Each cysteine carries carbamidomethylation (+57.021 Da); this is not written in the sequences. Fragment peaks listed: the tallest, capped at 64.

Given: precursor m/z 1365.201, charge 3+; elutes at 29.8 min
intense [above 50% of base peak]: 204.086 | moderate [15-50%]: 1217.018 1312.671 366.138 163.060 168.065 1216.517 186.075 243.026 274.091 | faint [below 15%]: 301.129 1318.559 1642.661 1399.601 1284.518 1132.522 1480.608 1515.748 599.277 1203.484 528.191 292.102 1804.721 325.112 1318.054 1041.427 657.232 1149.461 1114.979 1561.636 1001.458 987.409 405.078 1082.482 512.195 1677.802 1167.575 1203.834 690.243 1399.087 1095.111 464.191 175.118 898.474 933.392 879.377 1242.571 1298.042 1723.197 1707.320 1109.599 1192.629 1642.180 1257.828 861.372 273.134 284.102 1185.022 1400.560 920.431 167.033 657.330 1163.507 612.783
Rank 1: YHYNGSLM(+15.99)DGTLFDSSYSR, glycosylated (about 1865 Da of glycan, composition uncertain)
Confidence in the match: strong, 90%
Close rivals: none
Precursor neutral mass: 4092.581 Da
Fragment assignments: 168.065 HexNAc-2H2O oxonium, 175.118 y1, 186.075 HexNAc-H2O oxonium, 204.086 HexNAc oxonium, 273.134 a2, 301.129 b2, 366.138 HexHexNAc oxonium, 464.191 b3, 528.191 Hex2HexNAc oxonium, 599.277 y5, 861.372 y7, 1114.979 Y0²⁺, 1132.522 y10, 1216.517 Y1²⁺, 1217.018 Y1²⁺ 13C, 1318.054 Y2²⁺, 1318.559 Y2²⁺ 13C, 1399.087 Y3²⁺, 1399.601 Y3²⁺ 13C

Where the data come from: The protein sample was treated with trypsin for digestion. Dissociation method: HCD.